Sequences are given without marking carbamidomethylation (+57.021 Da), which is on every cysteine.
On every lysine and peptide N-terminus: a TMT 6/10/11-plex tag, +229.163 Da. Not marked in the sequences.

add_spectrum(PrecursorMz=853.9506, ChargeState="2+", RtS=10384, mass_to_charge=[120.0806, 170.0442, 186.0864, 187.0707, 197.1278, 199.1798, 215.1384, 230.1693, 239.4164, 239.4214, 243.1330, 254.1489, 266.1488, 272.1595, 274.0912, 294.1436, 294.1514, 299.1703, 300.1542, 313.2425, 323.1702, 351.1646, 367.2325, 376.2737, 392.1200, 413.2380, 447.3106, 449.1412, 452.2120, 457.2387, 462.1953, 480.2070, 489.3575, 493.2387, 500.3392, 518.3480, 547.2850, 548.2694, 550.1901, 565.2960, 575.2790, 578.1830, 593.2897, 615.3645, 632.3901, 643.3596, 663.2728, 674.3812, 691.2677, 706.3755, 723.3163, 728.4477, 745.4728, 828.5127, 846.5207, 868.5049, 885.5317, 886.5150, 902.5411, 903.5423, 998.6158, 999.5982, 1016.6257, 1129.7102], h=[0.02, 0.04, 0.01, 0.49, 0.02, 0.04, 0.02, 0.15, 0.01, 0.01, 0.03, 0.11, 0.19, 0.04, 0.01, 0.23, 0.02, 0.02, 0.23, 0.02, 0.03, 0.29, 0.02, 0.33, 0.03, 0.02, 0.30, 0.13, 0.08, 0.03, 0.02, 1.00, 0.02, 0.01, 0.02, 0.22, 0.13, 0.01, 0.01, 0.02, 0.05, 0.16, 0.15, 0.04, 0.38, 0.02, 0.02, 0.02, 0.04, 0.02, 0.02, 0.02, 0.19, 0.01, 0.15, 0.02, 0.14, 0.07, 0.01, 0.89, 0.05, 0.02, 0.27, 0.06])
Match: S(ph)T(ph)LLGIPM(ox)LK, probability 55% or S(ph)LT(ph)LGIPM(ox)LK, probability 20%
Precursor neutral mass: 1705.887 Da
Peak labels (first sequence):
230.1693  cleaved tag
376.2737  y1
480.2070  b2-H3PO4
489.3575  y2
550.1901  a2
578.1830  b2
593.2897  b3-H3PO4
663.2728  a3
691.2677  b3
706.3755  b4-H3PO4
846.5207  y5
886.5150  y6-NH3
903.5423  y6
999.5982  y7-NH3
1016.6257  y7
1129.7102  y8

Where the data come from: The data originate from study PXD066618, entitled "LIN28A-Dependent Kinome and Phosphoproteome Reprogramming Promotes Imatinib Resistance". The sample was sourced from Homo sapiens. Experimental condition: material: cells; medium: IMDM with GlutaMAX and 10% fetal bovine serum; extract: pSer/pThr phosphopeptides (Ti4+-IMAC). Proteins were digested with trypsin. Setup: Q Exactive Plus, HCD.